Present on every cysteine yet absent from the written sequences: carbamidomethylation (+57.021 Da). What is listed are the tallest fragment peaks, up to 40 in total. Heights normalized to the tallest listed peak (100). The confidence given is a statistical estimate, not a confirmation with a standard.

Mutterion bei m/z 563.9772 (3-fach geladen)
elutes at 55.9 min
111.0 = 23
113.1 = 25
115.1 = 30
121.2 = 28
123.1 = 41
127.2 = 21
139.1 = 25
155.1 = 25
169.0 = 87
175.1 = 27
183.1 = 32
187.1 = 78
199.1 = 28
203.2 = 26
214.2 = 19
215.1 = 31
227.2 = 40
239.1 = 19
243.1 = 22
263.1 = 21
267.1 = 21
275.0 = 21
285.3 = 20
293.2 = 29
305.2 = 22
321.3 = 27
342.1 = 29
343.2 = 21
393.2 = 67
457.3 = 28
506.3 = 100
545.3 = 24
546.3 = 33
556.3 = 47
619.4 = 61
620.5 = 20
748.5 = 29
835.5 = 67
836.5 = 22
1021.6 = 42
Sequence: DVQNVLSVSEIIFAR (0.99)
Modified residues: none | Precursor mass error: +0.0 ppm | Backbone bonds with an ion: 10 of 14 | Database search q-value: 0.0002 | Protein match: Large ribosomal subunit protein uL4 (rplD, P57590) | Location: 7-21
Fragment annotation: 175.1 is y1 | 187.1 is a2 | 215.1 is b2 | 393.2 is y3 | 457.3 is b4 | 506.3 is y4 | 556.3 is b5 | 619.4 is y5 | 620.5 is y5 isotope | 748.5 is y6 | 835.5 is y7 | 836.5 is y7 isotope | 1021.6 is y9

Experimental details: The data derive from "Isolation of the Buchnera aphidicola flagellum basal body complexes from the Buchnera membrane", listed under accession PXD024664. Origin (species): Buchnera aphidicola str. APS (Acyrthosiphon pisum). Recorded for this sample: strain: APS (symbiont of Acyrthosiphon pisum); material: Buchnera cells isolated from pea aphids; host: Acyrthosiphon pisum line LSR1, 4th instar. Digestion enzyme: trypsin. Spectra were acquired on Orbitrap Fusion. Low-resolution MS/MS; allow 0.5 m/z on fragment masses.